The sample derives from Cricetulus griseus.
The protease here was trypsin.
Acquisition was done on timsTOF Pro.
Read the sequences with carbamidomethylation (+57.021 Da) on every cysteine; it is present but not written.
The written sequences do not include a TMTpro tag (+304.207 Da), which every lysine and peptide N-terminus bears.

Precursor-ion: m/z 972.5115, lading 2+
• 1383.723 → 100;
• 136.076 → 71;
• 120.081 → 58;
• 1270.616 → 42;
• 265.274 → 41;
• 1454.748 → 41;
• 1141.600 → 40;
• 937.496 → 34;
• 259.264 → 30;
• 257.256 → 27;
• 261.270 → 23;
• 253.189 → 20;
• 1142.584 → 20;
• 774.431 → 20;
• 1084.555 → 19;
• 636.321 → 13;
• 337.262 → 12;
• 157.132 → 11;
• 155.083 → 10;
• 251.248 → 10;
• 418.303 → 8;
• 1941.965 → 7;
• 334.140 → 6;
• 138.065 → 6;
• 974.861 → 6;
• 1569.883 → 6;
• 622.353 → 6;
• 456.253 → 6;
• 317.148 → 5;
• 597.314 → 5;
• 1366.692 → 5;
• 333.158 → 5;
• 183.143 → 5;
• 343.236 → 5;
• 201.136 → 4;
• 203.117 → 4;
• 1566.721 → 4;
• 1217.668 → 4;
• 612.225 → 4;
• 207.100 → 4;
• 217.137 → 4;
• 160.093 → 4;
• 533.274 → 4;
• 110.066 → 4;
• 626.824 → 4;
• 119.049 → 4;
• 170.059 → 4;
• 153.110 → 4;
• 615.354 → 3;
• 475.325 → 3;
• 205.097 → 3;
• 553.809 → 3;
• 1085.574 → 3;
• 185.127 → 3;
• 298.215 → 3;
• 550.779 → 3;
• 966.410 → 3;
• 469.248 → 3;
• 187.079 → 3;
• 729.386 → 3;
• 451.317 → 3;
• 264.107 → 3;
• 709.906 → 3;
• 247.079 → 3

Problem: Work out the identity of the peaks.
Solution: {"418.303": "b1", "475.325": "b2", "774.431": "b5", "937.496": "b6", "1084.555": "b7", "1141.600": "b8", "1270.616": "b9", "1383.723": "b10", "1454.748": "b11", "247.079": "y2-NH3", "155.083": "internal GP", "157.132": "internal IA-CO", "185.127": "internal IA", "205.097": "internal FG", "298.215": "internal IAL", "334.140": "internal FGE", "120.081": "immonium F", "136.076": "immonium Y"}

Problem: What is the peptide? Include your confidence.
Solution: LGPSDYFGEIALLMN
Assignment confidence: 0.99

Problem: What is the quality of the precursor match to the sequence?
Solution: Calculation gives m/z 972.5090, hence an error of +2.5 ppm.